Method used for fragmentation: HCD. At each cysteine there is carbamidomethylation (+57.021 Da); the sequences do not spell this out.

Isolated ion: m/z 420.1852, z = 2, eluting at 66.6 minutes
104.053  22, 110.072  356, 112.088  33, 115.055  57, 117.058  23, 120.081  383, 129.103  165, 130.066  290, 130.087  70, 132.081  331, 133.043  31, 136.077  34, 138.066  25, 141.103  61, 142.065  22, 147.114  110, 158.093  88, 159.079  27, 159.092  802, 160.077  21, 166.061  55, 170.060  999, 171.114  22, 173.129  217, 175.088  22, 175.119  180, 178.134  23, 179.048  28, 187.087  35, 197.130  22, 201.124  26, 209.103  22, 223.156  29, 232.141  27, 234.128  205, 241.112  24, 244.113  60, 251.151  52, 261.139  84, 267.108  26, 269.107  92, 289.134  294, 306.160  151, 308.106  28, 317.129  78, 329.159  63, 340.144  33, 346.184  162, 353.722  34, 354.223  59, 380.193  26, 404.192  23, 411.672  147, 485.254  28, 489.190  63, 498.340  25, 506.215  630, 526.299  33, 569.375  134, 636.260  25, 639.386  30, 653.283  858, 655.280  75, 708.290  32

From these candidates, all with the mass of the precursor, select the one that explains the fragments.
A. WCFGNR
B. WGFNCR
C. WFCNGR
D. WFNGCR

The answer is WFCNGR, option C. b and y ions with a match: 3 for A, 3 for B, 5 for C and 3 for D.

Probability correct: 99%
Assignments: 175.119 = y1; 232.141 = y2; 346.184 = y3; 506.215 = y4; 653.283 = y5; 158.093 = y1-NH3; 329.159 = y3-NH3; 489.190 = y4-NH3; 636.260 = y5-NH3; 306.160 = a2; 411.672 = prec-NH3^2+; 308.106 = internal FC; 112.088 = imm(R-NH3); 120.081 = imm(F); 133.043 = imm(C(cam)); 159.092 = imm(W)